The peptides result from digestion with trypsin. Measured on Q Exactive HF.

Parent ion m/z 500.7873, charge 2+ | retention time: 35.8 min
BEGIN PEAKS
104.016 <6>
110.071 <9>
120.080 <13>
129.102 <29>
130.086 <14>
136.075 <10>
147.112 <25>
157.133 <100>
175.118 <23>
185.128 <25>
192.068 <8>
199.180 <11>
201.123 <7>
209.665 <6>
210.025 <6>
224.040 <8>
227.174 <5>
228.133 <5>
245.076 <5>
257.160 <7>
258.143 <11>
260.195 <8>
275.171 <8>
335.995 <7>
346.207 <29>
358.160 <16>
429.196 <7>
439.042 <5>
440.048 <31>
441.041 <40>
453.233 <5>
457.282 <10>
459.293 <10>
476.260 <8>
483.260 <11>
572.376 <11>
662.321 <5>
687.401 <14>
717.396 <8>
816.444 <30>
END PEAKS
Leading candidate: AIEDLIAQK (prob. 99%)
Elemental formula: C44H77N11O15
Calculated mass: 999.5601 Da
Precursor mass error: -0.0 ppm
Intensity explained: 60%
Cleavages seen: 7 of 8
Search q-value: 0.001
Interpreted peaks:
ion	m/z
y1 +K	147.11
y2 +Q	275.17
y3 +A	346.21
y4 +I	459.29
y5 +L	572.38
y6 +D	687.40
y7 +E	816.44
b2 +AI	185.13
b4 +ED	429.20
y1-H2O	129.10
y1-NH3	130.09
y2-H2O	257.16
y2-NH3	258.14
a2	157.13
int. LI-CO	199.18
int. LI	227.17
int. ED	245.08
int. IED	358.16